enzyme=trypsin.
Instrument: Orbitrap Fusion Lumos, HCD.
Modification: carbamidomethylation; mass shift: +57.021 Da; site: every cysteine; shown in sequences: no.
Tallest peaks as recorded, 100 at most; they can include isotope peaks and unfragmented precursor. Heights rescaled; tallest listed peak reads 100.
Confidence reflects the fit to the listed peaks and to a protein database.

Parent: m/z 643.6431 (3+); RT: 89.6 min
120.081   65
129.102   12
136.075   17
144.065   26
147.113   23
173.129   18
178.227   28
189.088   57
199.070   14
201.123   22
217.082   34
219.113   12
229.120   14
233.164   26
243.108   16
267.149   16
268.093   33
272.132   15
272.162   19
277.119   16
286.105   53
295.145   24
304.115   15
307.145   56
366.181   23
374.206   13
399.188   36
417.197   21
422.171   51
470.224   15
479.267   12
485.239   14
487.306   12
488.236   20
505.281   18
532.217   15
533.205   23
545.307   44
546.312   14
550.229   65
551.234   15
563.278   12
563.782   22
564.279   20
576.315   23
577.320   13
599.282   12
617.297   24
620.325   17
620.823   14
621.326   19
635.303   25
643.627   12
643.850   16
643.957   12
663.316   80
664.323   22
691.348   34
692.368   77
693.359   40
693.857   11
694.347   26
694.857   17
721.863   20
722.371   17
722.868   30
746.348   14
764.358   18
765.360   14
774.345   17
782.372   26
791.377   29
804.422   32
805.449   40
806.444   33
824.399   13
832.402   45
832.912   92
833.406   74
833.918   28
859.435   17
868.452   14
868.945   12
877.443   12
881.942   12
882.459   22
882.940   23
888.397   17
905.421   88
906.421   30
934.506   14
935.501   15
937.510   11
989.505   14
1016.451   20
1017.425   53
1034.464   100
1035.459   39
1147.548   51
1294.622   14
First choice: DTSLAFFIENQLQDCK [99%]
Modifications: only the fixed ones
Molecular formula: C84H129N21O29S
Precursor mass error: +4.6 ppm
Share of listed intensity explained: 53%
Bonds covered: 14 of 15
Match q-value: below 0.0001
Annotation:
y8 1034.464
y7 905.421
y5 663.316
imm(F) 120.081
y4 550.229
a2 189.088
y2 307.145
b3-H2O 286.105
y8-NH3 1017.425
y3 422.171
y9 1147.548
y8 iso1 1035.459
b4-H2O 399.188
b2 217.082
y7 iso1 906.421
y6 791.377
b7 782.372
b6 635.303
internal FF 295.145
b6-H2O 617.297
y1 147.113
internal AFF 366.181
y4-NH3 533.205
y5 iso1 664.323
internal SL 201.123
b4 417.197
b5 488.236
y8-H2O 1016.451
internal SLA 272.162
internal SL-CO 173.129
b7-H2O 764.358
y6-NH3 774.345
y7-NH3 888.397
internal FF-CO 267.149
internal NQ 243.108
y4 iso1 551.234
y4-H2O 532.217
b5-H2O 470.224
b3 304.115
internal IENQ 485.239
y10 1294.622
b2-H2O 199.070
b7-H2O iso1 765.360
internal AF 219.113
b8-H2O 877.443
internal LAFF 479.267
y1-H2O 129.102